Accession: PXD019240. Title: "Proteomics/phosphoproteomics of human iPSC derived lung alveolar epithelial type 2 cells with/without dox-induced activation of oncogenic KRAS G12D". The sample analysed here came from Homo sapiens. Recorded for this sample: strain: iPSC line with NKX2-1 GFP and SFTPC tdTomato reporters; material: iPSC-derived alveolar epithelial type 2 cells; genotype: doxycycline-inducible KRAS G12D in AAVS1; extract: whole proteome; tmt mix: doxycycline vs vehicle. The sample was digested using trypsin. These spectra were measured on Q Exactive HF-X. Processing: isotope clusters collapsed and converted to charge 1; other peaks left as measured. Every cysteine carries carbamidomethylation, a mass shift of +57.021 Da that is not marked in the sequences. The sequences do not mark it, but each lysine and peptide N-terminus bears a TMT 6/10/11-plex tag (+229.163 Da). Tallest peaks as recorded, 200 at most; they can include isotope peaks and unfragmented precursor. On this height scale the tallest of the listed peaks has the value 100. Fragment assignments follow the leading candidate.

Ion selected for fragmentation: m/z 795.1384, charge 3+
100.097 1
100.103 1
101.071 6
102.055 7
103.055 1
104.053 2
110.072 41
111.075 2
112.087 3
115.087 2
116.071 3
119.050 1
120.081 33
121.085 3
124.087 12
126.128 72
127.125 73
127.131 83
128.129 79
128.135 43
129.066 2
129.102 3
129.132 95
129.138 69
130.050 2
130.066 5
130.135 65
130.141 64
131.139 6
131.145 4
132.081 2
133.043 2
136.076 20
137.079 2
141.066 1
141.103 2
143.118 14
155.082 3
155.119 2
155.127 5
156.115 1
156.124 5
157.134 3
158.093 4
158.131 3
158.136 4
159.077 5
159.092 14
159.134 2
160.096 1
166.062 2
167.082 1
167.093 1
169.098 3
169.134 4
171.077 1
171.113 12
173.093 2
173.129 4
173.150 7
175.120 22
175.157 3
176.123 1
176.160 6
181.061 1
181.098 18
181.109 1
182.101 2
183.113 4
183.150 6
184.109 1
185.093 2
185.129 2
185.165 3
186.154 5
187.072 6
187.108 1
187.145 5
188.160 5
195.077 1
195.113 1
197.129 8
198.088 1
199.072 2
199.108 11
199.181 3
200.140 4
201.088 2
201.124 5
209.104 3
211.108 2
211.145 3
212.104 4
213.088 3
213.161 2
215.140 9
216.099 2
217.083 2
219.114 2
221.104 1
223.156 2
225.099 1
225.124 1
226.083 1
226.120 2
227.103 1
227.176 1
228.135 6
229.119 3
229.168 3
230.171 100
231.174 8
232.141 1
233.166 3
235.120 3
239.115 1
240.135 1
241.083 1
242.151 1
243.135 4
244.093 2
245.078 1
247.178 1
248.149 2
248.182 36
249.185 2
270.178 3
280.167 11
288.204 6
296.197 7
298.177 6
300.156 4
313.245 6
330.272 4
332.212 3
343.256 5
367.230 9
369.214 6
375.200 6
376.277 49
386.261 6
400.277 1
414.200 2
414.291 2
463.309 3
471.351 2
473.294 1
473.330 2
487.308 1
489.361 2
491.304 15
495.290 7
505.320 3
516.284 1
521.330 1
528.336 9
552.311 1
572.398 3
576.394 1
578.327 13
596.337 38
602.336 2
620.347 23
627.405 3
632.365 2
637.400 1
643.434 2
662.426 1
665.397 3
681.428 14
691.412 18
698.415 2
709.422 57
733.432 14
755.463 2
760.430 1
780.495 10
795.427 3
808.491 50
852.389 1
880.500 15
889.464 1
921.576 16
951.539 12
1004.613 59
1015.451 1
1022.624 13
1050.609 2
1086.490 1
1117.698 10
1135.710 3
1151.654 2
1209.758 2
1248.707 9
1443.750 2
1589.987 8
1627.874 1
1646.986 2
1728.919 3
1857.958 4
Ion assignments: whole tag (230.17) | reporter (129.13) | reporter (127.13) | reporter (128.13) | reporter (127.13) | reporter (126.13) | reporter (129.14) | reporter (130.14) | reporter (130.14) | b7-H2O (1004.61) | b4 (709.42) | b5 (808.49) | y1 (376.28) | reporter (128.14) | imm. H (110.07) | b3 (596.34) | imm. F (120.08) | y3 (620.35) | b4-H2O (691.41) | int. PT-H2O (181.10) | b6 (921.58) | y2 (491.30) | y5 (880.50) | int. VA-CO (143.12) | a4 (681.43) | y4 (733.43) | b3-H2O (578.33) | b7 (1022.62) | y6 (951.54) | int. VA (171.11) | int. PT (199.11) | int. PTV-H2O (280.17) | a5 (780.50) | b8-H2O (1117.70) | y9 (1248.71) | int. TL (215.14) | b1 (367.23) | int. TL-H2O (197.13) | whole tag isotope (231.17) | b2 (495.29) | imm. E (102.06) | int. PTVA (369.21) | reporter (131.14) | int. LP-CO (183.15) | int. PTV (298.18) | imm. Q (101.07) | int. TL-CO (187.15) | int. TV (201.12) | int. LE (243.14) | int. TV-H2O (183.11) | reporter (131.15) | int. TV-CO (173.13) | int. LP (211.15) | b8 (1135.71) | int. LV-CO (185.17) | imm. F isotope (121.09) | y7 (1050.61) | y3-H2O (602.34) | int. ED-CO (217.08) | int. LV (213.16) | y8 (1151.65) | b2++ (248.15) | int. AF (219.11) | int. PT-H2O isotope (182.10) | imm. H isotope (111.08) | y2-H2O (473.29) | int. ED (245.08) | int. PTVAF (516.28) | int. LE-H2O (225.12)
Ranking:
1. HQTLVLTLPTVAFLEDK - 99%
Elemental formula: C105[13C]8H185N23[15N]2O30 | Monoisotopic mass: 2382.3928 Da | Precursor mass error: +0.2 ppm | Intensity explained: 77% | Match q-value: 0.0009 | Protein: Large ribosomal subunit protein uL4m (MRPL4, Q9BYD3) | Location: 256-272